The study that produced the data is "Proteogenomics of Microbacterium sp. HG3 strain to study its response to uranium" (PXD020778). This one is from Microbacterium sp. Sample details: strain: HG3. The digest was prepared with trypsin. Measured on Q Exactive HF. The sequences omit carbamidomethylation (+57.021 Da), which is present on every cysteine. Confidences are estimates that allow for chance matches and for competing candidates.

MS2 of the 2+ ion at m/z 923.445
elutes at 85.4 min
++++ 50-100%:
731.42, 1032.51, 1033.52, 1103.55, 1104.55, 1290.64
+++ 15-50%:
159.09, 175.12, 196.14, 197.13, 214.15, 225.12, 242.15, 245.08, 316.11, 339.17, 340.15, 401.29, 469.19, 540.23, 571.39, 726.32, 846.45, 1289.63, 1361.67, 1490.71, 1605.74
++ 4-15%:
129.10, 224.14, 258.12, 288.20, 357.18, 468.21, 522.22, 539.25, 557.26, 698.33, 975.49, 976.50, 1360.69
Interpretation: QLDEAWAGEN[Deamidated]CGLLLR
Confidence: secure, 99%
Molecular formula: C79H124N22O27S
Matched intensity: 71%
Bonds covered: 13 of 15
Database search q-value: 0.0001
Measured neutral mass: 1844.875 Da
Fragment matches: 175.12 [y1 +R] | 288.20 [y2 +L] | 401.29 [y3 +L] | 571.39 [y5 +GL] | 731.42 [y6 +C] | 846.45 [y7 +N[Deamidated]] | 975.49 [y8 +E] | 1032.51 [y9 +G] | 1103.55 [y10 +A] | 1289.63 [y11 +W] | 1360.69 [y12 +A] | 242.15 [b2 +QL] | 357.18 [b3 +D] | 557.26 [b5 +EA] | 224.14 [b2-H2O] | 225.12 [b2-NH3] | 339.17 [b3-H2O] | 340.15 [b3-NH3] | 468.21 [b4-H2O] | 469.19 [b4-NH3] | 539.25 [b5-H2O] | 540.23 [b5-NH3] | 726.32 [b6-NH3] | 214.15 [a2] | 245.08 [internal DE] | 258.12 [internal AW] | 316.11 [internal DEA] | 159.09 [immonium W] | 1033.52 [y9 13C]